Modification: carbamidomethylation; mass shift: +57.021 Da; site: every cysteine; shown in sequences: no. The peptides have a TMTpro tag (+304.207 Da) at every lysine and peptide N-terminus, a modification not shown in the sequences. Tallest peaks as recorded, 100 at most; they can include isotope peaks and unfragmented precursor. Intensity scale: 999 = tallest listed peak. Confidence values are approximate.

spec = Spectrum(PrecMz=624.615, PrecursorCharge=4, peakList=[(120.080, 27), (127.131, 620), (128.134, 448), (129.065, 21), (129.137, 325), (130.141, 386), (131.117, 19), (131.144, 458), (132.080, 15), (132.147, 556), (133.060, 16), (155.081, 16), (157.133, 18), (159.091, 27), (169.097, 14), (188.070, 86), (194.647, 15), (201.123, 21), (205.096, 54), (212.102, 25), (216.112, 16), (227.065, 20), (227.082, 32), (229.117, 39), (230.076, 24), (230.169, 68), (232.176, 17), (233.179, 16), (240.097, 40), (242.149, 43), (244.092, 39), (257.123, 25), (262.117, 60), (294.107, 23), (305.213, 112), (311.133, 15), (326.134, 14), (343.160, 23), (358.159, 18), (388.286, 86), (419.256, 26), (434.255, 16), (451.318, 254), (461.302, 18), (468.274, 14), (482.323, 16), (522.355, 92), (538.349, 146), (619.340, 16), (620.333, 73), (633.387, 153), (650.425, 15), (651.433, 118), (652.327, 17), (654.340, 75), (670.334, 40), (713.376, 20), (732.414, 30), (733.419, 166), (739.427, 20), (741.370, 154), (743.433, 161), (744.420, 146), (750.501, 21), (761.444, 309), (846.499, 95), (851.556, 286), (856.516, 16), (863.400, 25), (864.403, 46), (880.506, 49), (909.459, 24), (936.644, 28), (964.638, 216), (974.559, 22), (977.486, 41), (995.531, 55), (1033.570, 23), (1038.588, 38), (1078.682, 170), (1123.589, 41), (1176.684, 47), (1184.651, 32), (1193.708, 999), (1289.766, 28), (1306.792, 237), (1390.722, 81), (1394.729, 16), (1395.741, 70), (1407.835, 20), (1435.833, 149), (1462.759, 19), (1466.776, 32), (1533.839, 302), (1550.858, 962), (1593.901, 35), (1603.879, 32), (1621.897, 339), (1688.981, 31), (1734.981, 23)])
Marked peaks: [(451.318, "y1 +K"), (522.355, "y2 +A"), (761.444, "y4 +Q[-17.0265]Q"), (419.256, "b1 +N"), (851.556, "b2 +K"), (964.638, "b3 +L"), (1078.682, "b4 +N"), (1193.708, "b5 +D"), (1306.792, "b6 +L"), (1435.833, "b7 +E"), (1550.858, "b8 +D"), (1621.897, "b9 +A"), (1734.981, "b10 +L"), (633.387, "y3-NH3"), (743.433, "y4-H2O"), (744.420, "y4-NH3"), (1176.684, "b5-NH3"), (1289.766, "b6-NH3"), (1533.839, "b8-NH3"), (1603.879, "b9-H2O"), (936.644, "a3"), (1407.835, "a7"), (1593.901, "a9"), (201.123, "internal DL-CO"), (212.102, "internal Q[-17.0265]Q-CO"), (229.117, "internal DL"), (230.076, "internal ND"), (240.097, "internal Q[-17.0265]Q"), (311.133, "internal Q[-17.0265]QA"), (343.160, "internal LND"), (358.159, "internal DLE"), (305.213, "tag ion"), (127.131, "reporter ion"), (128.134, "reporter ion"), (129.137, "reporter ion"), (130.141, "reporter ion"), (131.144, "reporter ion"), (132.147, "reporter ion")]
Top candidate: NKLNDLEDALQ[-17.0265]QAK, 0.65; alternatively NKLNDLEDALQQ[-17.0265]AK, 0.10
Too few site-determining ions to place the modification firmly.
Neutral mass: 2494.431 Da

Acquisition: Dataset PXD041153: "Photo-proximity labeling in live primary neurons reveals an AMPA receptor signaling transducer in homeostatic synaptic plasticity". Sample species: Rattus norvegicus. Photo-proximity labeling with antibody-conjugated flavin photocatalysts was used in live primary rat neurons to biotinylate and recover proteins near the GluA1 subunit of AMPA receptors. Enriched proteins were quantified by TMT multiplexed proteomics to find interactors, leading to a calcium sensor involved in homeostatic plasticity. Recorded for this sample: material: primary neurons. Protease for the digest: trypsin. Tandem mass spectra were obtained on Orbitrap Exploris 480. Multiply charged fragments may be listed at their singly charged m/z, since the data were charge-deconvoluted.